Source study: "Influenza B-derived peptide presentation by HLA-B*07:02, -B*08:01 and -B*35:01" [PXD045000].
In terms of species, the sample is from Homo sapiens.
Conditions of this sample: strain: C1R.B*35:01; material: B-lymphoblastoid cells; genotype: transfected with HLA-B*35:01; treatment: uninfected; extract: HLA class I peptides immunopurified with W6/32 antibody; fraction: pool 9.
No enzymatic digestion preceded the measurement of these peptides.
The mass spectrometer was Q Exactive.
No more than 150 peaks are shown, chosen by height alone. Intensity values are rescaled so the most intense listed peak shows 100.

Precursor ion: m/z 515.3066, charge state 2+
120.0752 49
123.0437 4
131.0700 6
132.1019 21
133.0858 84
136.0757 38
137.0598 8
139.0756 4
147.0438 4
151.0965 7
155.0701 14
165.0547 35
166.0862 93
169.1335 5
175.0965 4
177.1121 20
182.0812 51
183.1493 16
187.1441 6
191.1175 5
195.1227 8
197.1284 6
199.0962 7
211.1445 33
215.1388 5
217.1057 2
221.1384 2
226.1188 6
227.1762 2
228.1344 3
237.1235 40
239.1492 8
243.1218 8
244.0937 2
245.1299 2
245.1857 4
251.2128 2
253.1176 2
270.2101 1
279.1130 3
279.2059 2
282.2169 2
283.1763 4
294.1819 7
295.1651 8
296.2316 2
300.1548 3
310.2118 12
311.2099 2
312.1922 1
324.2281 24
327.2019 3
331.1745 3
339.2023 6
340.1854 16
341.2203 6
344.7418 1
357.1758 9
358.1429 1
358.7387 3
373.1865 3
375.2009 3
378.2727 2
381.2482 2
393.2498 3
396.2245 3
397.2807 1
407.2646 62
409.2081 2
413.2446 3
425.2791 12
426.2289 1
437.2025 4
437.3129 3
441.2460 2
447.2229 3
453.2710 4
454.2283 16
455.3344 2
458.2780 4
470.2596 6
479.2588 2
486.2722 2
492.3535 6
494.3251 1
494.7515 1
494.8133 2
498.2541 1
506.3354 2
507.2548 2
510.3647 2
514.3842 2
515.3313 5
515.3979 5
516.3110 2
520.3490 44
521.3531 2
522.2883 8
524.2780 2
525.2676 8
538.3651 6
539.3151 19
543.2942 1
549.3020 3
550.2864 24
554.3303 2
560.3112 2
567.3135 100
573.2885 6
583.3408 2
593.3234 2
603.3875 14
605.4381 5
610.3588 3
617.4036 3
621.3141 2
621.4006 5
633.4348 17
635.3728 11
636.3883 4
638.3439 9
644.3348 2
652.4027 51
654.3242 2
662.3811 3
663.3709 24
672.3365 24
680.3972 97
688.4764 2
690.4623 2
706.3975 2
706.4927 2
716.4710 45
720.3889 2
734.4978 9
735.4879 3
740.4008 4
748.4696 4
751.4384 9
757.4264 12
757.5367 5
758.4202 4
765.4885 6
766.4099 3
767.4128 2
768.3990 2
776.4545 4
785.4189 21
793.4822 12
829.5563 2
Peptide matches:
1. IPLENLIAF (prob. 99%)
PTMs: none; Calculated mass: 1028.5906 Da; Cleavages seen: 7 of 8; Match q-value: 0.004; Protein: Ciliogenesis and planar polarity effector 1 (CPLANE1, Q9H799); Location: 2418-2426; Neutral mass: 1028.599 Da; Residues whose order the peaks leave open: I1-P2
Ion assignments:
166.0862: y1
183.1493: a2
211.1445: b2
237.1235: y2
296.2316: a3
324.2281: b3
340.1854: PLE internal
341.2203: NLI internal
357.1758: LEN internal
425.2791: a4
453.2710: b4
454.2283: PLEN internal
470.2596: LENL internal
539.3151: a5
549.3020: b5-18
550.2864: b5-17
560.3112: y5-17
567.3135: b5
652.4027: a6
662.3811: b6-18
663.3709: b6-17
680.3972: b6
765.4885: a7
776.4545: b7-17
793.4822: b7